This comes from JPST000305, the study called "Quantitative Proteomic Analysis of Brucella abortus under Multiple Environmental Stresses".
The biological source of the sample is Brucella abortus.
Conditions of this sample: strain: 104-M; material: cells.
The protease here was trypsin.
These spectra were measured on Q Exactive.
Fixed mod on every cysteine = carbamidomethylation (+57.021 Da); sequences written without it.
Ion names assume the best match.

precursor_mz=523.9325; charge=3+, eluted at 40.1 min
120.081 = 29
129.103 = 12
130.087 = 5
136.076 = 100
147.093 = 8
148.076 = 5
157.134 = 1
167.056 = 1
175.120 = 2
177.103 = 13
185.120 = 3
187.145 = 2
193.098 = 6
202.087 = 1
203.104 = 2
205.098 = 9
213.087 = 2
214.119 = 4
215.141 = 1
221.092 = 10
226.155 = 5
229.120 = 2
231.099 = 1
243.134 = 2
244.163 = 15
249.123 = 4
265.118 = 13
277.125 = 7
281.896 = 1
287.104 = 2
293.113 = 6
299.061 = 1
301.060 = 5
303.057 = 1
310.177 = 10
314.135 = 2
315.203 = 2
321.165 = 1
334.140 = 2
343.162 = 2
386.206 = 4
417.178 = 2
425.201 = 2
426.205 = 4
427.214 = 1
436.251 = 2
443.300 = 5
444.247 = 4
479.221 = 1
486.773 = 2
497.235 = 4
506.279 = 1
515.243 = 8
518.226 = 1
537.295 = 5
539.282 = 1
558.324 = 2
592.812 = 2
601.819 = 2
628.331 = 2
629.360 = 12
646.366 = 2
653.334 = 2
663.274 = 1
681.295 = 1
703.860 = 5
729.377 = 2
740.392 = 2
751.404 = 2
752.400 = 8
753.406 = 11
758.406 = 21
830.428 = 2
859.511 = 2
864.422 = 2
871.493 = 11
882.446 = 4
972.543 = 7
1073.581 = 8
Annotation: 244.163 -> y2+ +PK, 315.203 -> y3+ +A, 443.300 -> y4+ +K, 558.324 -> y5+ +D, 629.360 -> y6+ +A, 758.406 -> y7+ +E, 871.493 -> y8+ +I, 436.251 -> y8++, 972.543 -> y9+ +T, 486.773 -> y9++, 1073.581 -> y10+ +T, 537.295 -> y10++, 601.819 -> y11++ +E, 703.860 -> y13++ +GF, 221.092 -> b2+ +YG, 129.103 -> y1-H2O+, 130.087 -> y1-NH3+, 226.155 -> y2-H2O+, 740.392 -> y7-H2O+, 592.812 -> y11-H2O++, 681.295 -> b6-H2O+, 193.098 -> a2+, 177.103 -> internal GF-CO, 187.145 -> internal TI-CO, 203.104 -> internal TT, 205.098 -> internal GF, 213.087 -> internal ET-H2O, 215.141 -> internal TI, 231.099 -> internal ET, 243.134 -> internal IE, 334.140 -> internal GFE, 386.206 -> internal ADKA, 120.081 -> immonium F, 136.076 -> immonium Y
Best match: YGFETTIEADKAPK
Confidence in the match: near certain
Elemental formula: C71H108N16O24 | Precursor mass error: +2.2 ppm | From protein: Fe-S cluster assembly protein SufB (BruAb1_0940, Q57DI0) | Species: Brucella abortus | Neutral mass: 1568.776 Da